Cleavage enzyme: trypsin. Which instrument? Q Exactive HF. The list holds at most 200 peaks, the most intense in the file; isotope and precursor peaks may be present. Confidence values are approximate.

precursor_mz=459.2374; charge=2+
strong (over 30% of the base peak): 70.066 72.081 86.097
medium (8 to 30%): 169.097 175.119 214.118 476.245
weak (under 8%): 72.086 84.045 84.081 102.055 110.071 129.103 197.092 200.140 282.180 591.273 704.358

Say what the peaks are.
{"175.119": "y1+ +R", "476.245": "y4+ +ATE", "591.273": "y5+ +D", "704.358": "y6+ +L", "214.118": "b2+ +VN", "197.092": "b2-NH3+", "72.081": "immonium V", "84.045": "immonium E-H2O", "86.097": "immonium L/I", "102.055": "immonium E"}

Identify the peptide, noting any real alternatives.
VNLDATER
Confidence in the match: near certain, 99%
Other contenders: none

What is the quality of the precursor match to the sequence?
The m/z calculates to 459.2380, so the error is -1.3 ppm.

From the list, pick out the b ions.
b2.

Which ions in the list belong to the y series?
y1, y4, y5 and y6.

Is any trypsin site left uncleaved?
No missed cleavages.